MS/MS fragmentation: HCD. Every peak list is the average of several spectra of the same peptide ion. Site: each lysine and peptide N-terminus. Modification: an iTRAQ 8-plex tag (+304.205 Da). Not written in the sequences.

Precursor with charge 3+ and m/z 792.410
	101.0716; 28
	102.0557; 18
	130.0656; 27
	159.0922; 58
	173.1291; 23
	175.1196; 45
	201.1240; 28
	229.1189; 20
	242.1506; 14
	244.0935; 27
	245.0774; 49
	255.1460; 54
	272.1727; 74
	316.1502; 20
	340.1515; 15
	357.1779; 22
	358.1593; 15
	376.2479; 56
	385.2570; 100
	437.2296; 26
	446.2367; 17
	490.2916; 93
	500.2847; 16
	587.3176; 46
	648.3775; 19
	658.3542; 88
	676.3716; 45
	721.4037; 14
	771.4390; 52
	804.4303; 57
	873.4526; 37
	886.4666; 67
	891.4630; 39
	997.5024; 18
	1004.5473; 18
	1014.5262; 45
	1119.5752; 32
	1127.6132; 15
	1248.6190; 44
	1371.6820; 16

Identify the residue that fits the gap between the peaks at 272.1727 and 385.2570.
Peak-to-peak difference 113.0843; matches leucine or isoleucine (L/I), residue mass 113.0841.

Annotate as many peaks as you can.
y3 at 385.2570, b2 at 490.2916, y6 at 658.3542, y2 at 272.1727, y8 at 886.4666, Imm-W at 159.0922, b4 at 804.4303, b1 at 376.2479, y2-NH3 at 255.1460, y7 at 771.4390, int(DE) at 245.0774, y5 at 587.3176, b3 at 676.3716, y9 at 1014.5262, y1 at 175.1196, b8 at 1248.6190, b5 at 891.4630, b5-H2O at 873.4526, b7 at 1119.5752, Imm-Q at 101.0716, int(SI) at 201.1240, int(QD) at 244.0935, int(SI-CO) at 173.1291, int(LQD) at 357.1779, int(SID) at 316.1502, int(ID) at 229.1189, a3 at 648.3775, Imm-E at 102.0557, y9-NH3 at 997.5024, b6 at 1004.5473, y4 at 500.2847, y12 at 1371.6820, int(IDE-H2O) at 340.1515, int(IDE) at 358.1593, y10 at 1127.6132, int(LQ) at 242.1506

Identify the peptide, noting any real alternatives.
* ANWQSIDELQDIASDLPR (prob. 0.99)

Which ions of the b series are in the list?
b1, b2, b3, b4, b5, b6, b7 and b8.